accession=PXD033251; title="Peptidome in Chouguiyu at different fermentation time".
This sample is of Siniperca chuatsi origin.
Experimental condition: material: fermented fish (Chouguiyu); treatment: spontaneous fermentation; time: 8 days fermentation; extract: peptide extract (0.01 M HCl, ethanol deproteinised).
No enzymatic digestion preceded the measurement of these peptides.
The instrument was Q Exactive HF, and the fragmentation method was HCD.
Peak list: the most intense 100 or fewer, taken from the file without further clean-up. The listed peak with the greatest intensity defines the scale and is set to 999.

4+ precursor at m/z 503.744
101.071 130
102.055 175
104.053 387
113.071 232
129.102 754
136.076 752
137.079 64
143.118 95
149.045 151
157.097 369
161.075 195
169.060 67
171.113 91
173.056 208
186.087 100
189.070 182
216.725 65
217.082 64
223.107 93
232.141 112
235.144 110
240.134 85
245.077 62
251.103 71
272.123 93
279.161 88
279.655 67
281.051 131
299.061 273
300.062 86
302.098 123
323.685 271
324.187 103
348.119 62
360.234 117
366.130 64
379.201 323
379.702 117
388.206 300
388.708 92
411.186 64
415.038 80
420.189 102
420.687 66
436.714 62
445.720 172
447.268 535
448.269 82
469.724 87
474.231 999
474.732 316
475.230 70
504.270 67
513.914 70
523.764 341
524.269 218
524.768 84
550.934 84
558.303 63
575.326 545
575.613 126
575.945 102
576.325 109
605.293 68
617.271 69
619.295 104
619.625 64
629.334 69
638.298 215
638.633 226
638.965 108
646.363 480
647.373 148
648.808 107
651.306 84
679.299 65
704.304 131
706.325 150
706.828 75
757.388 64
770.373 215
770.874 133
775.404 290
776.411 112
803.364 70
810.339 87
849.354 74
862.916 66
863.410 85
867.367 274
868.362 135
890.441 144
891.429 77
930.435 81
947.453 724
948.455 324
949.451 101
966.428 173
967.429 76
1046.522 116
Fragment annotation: 232.141 (y2) | 360.234 (y3) | 447.268 (y4) | 575.326 (y5) | 646.363 (y6) | 323.685 (y6²⁺) | 775.404 (y7) | 388.206 (y7²⁺) | 445.720 (y8²⁺) | 947.453 (y9) | 474.231 (y9²⁺) | 1046.522 (y10) | 523.764 (y10²⁺) | 605.293 (y11²⁺) | 648.808 (y12²⁺) | 706.325 (y13²⁺) | 770.373 (y14²⁺) | 513.914 (y14³⁺) | 862.916 (y16²⁺) | 575.613 (y16³⁺) | 619.295 (y17³⁺) | 638.298 (y18³⁺) | 157.097 (b2) | 803.364 (b8) | 966.428 (b9) | 558.303 (y5-NH3) | 279.161 (y5-H2O²⁺) | 279.655 (y5-NH3²⁺) | 629.334 (y6-NH3) | 757.388 (y7-H2O) | 379.201 (y7-H2O²⁺) | 436.714 (y8-H2O²⁺) | 930.435 (y9-NH3) | 129.102 (a2) | 161.075 (GM-CO internal) | 173.056 (GD internal) | 186.087 (GQ internal) | 189.070 (GM internal) | 217.082 (DE-CO internal) | 223.107 (SY-CO internal) | 245.077 (DE internal) | 251.103 (SY internal) | 272.123 (VGD internal) | 302.098 (GDE internal) | 348.119 (DSY-H2O internal) | 366.130 (DSY internal) | 101.071 (immonium Q) | 102.055 (immonium E) | 104.053 (immonium M) | 136.076 (immonium Y) | 137.079 (immonium Y M+1) | 324.187 (y6²⁺ M+1) | 379.702 (y7-H2O²⁺ M+1) | 388.708 (y7²⁺ M+1) | 448.269 (y4 M+1) | 474.732 (y9²⁺ M+1) | 475.230 (y9²⁺ M+2) | 524.269 (y10²⁺ M+1) | 524.768 (y10²⁺ M+2) | 575.945 (y16³⁺ M+1) | 576.325 (y5 M+1) | 619.625 (y17³⁺ M+1) | 638.633 (y18³⁺ M+1) | 638.965 (y18³⁺ M+2) | 647.373 (y6 M+1) | 706.828 (y13²⁺ M+1) | 770.874 (y14²⁺ M+1) | 776.411 (y7 M+1) | 863.410 (y16²⁺ M+1) | 948.455 (y9 M+1) | 949.451 (y9 M+2) | 967.429 (b9 M+1)
Match: VGMGQKDSYVGDEAQSKRG, probability 99%
Modifications: none
Elemental formula: C82H134N26O31S
Monoisotopic mass: 2010.9429 Da
Neutral mass: 2010.947 Da